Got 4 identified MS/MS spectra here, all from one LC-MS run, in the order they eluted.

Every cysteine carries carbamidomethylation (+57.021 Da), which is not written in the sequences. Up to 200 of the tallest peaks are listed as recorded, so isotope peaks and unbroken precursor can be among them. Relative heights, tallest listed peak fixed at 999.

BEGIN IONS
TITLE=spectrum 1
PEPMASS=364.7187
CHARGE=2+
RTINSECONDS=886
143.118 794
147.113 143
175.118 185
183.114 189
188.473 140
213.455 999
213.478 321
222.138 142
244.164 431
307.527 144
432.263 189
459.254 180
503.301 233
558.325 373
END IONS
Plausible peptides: {"GLVTNPK": "98%"}
Protein match: DNA-directed RNA polymerase subunit beta' (rpoC, P9WGY7)
Peaks accounted for: 143.118 a2, 147.113 y1, 244.164 y2, 459.254 y4, 558.325 y5

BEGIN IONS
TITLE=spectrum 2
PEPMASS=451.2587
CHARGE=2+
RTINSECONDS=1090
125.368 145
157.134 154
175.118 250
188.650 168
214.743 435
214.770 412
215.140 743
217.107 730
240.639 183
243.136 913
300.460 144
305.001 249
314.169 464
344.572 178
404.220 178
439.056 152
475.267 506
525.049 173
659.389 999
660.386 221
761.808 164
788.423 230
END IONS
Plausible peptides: {"IEAIAATGR": "99%"}
Protein match: Phosphoserine aminotransferase (serC, P9WQ73)
Peaks accounted for: 175.118 y1, 215.140 a2, 243.136 b2, 314.169 b3, 404.220 y4, 475.267 y5, 659.389 y7, 788.423 y8

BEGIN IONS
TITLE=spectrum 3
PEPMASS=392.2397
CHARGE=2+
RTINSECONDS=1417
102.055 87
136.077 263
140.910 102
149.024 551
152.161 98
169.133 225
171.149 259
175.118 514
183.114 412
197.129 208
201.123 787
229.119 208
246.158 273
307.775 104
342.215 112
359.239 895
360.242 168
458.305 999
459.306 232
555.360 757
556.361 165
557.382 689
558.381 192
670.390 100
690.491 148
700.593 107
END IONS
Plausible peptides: {"IDPVLAR": "99%"}
Protein match: Citrate lyase subunit beta (mcl1, A0A045K5Y1)
Peaks accounted for: 169.133 internal PV-CO, 175.118 y1, 197.129 internal PV, 201.123 a2, 229.119 b2, 246.158 y2, 342.215 y3-NH3, 359.239 y3, 360.242 y3 13C, 458.305 y4, 459.306 y4 13C, 555.360 y5, 556.361 y5 13C, 670.390 y6

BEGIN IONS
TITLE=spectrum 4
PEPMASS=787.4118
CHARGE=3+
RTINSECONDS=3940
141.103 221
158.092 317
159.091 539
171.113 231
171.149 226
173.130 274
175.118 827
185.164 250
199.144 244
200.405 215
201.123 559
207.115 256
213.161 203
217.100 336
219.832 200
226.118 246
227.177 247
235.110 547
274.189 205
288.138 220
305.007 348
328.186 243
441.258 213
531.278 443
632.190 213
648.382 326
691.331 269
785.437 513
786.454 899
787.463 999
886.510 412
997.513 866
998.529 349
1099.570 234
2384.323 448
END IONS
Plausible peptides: {"FSAADKPVIFWTPDHGAFVVR": "90%"}
Peaks accounted for: 158.092 y1-NH3, 159.091 Imm-W, 171.149 internal VV-CO, 175.118 y1, 185.164 internal VI-CO, 199.144 internal VV, 207.115 a2, 213.161 internal VI, 217.100 b2-H2O, 235.110 b2, 274.189 y2, 288.138 b3-H2O, 648.382 y6, 785.437 y7, 997.513 y9

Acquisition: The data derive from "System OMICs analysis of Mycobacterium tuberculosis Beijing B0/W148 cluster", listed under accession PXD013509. The sample is from Mycobacterium tuberculosis. Conditions of this sample: material: cells; medium: Middlebrook 7H9 with OADC; extract: whole-cell lysate, in-gel trypsin digest. Digestion enzyme: trypsin. The data come from Q Exactive.